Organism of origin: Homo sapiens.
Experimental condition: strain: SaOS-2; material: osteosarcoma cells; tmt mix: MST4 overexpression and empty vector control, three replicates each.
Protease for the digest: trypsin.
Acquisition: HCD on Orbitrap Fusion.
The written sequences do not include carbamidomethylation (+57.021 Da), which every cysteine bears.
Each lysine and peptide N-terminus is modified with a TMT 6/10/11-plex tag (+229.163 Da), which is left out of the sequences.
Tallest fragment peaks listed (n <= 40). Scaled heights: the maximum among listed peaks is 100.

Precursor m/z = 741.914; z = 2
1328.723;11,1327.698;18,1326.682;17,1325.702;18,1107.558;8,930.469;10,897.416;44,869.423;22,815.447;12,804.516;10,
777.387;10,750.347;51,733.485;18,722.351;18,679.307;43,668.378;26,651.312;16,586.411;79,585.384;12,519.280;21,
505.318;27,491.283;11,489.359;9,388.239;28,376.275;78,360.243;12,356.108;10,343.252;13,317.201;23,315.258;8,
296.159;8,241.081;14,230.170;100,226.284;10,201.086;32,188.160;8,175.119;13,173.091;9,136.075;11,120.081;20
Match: SAMCAFPIK
Confidence: secure
Modifications: only the fixed ones | Explained intensity: 67% | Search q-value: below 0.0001 | Protein: Hepatocyte growth factor receptor (MET, P08581) | Organism: Homo sapiens | Order not shown by the fragments: none
Assigned peaks:
1328.723;11 ?,1327.698;18 ?,1326.682;17 ?,1325.702;18 ?,1107.558;8 b8,930.469;10 ?,897.416;44 b6,869.423;22 a6,815.447;12 ?,804.516;10 y5,
777.387;10 ?,750.347;51 b5,733.485;18 y4,722.351;18 a5,679.307;43 b4,668.378;26 ?,651.312;16 a4,586.411;79 y3,585.384;12 ?,519.280;21 b3,
505.318;27 ?,491.283;11 a3,489.359;9 y2,388.239;28 b2,376.275;78 y1,360.243;12 a2,356.108;10 ?,343.252;13 ?,317.201;23 b1,315.258;8 ?,
296.159;8 ?,241.081;14 ?,230.170;100 whole tag,226.284;10 ?,201.086;32 ?,188.160;8 ?,175.119;13 ?,173.091;9 ?,136.075;11 ?,120.081;20 imm F